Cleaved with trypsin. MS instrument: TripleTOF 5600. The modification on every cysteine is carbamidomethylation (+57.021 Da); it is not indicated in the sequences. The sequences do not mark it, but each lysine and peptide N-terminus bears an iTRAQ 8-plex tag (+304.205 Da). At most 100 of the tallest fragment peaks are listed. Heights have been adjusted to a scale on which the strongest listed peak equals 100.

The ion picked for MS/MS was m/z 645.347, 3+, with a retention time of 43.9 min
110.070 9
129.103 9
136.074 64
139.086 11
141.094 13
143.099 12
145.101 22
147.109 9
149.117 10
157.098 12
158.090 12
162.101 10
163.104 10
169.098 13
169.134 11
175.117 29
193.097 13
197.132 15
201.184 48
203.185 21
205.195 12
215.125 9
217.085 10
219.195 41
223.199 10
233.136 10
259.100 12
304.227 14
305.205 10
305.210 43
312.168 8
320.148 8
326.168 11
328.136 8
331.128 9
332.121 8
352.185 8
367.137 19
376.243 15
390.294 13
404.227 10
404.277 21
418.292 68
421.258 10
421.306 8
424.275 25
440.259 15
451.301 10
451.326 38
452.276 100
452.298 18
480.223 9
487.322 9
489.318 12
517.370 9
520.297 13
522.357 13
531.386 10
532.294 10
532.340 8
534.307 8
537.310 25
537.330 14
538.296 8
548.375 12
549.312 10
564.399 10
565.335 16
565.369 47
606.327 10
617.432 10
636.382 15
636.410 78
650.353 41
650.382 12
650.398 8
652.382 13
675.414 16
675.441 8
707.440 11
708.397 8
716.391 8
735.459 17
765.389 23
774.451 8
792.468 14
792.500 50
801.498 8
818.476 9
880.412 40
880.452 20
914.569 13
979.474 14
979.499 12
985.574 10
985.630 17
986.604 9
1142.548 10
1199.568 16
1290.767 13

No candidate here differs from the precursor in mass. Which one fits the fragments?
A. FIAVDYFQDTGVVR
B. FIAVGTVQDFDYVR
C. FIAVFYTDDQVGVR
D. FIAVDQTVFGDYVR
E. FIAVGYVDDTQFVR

E
Matched b and y ion counts: 6 for A, 8 for B, 6 for C, 6 for D and 14 for E.

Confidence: 0.99
Fragment matches: 175.12 (y1), 421.26 (y3), 549.31 (y4), 650.35 (y5), 765.39 (y6), 880.41 (y7), 979.47 (y8), 1142.55 (y9), 1199.57 (y10), 452.28 (b1), 565.37 (b2), 636.41 (b3), 735.46 (b4), 792.50 (b5), 158.09 (y1-NH3), 404.23 (y3-NH3), 532.29 (y4-NH3), 136.07 (imm(Y)), 305.21 (intact tag)